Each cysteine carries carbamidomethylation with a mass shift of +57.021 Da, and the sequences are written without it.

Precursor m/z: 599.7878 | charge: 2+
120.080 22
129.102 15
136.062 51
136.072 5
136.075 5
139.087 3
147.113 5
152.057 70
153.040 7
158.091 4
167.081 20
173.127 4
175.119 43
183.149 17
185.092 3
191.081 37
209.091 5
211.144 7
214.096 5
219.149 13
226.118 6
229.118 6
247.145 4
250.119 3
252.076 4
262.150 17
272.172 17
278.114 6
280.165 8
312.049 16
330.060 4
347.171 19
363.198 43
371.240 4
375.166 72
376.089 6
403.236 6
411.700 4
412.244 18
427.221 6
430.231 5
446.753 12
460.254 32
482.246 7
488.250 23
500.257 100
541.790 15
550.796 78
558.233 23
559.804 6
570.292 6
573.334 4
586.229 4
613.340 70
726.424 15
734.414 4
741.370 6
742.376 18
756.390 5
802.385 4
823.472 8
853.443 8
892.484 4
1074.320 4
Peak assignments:
- 175.119: y1 +R
- 262.150: y2 +S
- 363.198: y3 +T
- 500.257: y4 +H
- 613.340: y5 +L
- 726.424: y6 +L
- 823.472: y7 +P
- 412.244: y7²⁺
- 209.091: b2 +[-17.0265]-QP
- 376.089: b3 +S[+79.9663]
- 586.229: b5 +PL
- 158.091: y1-NH3
- 482.246: y4-H2O
- 403.236: y7-H2O²⁺
- 446.753: y8-H3PO4²⁺
- 191.081: b2-H2O
- 278.114: b3-H3PO4
- 375.166: b4-H3PO4
- 488.250: b5-H3PO4
- 558.233: a5
- 550.796: precursor-H3PO4²⁺
- 183.149: internal PL-CO
- 211.144: internal PL
Suggested sequence: [-17.0265]-QPS[+79.9663]PLLHTSR
Match confidence: 0.90
Theoretical neutral mass: 1197.5543 Da; Error: +5.6 ppm; Share of listed intensity explained: 58%; Species: Homo sapiens; Neutral mass: 1197.561 Da; Order not fixed by the main ion series: Q1-P2

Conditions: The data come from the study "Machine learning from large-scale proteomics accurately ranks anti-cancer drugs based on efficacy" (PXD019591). Material from Homo sapiens was analysed. Digested with trypsin. Mass spectrometer: Q Exactive Plus. Fragmentation method: HCD.